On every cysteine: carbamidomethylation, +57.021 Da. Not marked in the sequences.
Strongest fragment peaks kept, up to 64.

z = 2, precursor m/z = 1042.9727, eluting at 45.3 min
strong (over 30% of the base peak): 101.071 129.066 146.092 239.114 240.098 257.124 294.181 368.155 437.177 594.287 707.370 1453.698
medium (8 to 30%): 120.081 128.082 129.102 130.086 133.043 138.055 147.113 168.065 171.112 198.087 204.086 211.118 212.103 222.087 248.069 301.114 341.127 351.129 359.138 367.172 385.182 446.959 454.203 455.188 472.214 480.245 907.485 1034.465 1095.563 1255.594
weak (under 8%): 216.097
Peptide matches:
#1 QQQSCPTCSTSLLNGEFK [high]
Mods: only the fixed ones | Elemental formula: C85H137N25O32S2 | Calculated monoisotopic mass: 2083.9303 Da | Matched intensity: 78% | Bonds covered: 12 of 17 | Source protein: Inter-alpha-trypsin inhibitor heavy chain H1 (Itih1, Q61702) | Residues: 237-254 | Taxon: Mus musculus | Specificity: one end was not made by the enzyme
Ions assigned: {"a1": 101.07, "imm(F)": 120.08, "y1-H2O": 129.10, "y1-NH3": 130.09, "imm(C(cam))": 133.04, "y1": 147.11, "internal QS-H2O": 198.09, "internal QS": 216.10, "b2-H2O": 239.11, "b2-NH3": 240.10, "internal SC": 248.07, "b2": 257.12, "y2": 294.18, "internal NGE": 301.11, "internal CPT-H2O": 341.13, "internal CPT": 359.14, "b3-H2O": 367.17, "b3-NH3": 368.16, "b3": 385.18, "b4-H2O": 454.20, "b4-NH3": 455.19, "b4": 472.21, "y4": 480.25, "y5": 594.29, "y6": 707.37, "y8": 907.49, "precursor-NH3^2": 1034.47, "y10": 1095.56, "y11": 1255.59, "y13": 1453.70}

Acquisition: The sample was sourced from Mus musculus. Recorded for this sample: strain: CD1; material: plasma; extract: heparin-bound fraction; health: normal pancreas. Proteolytic enzyme: trypsin. The mass spectrometer was Q Exactive.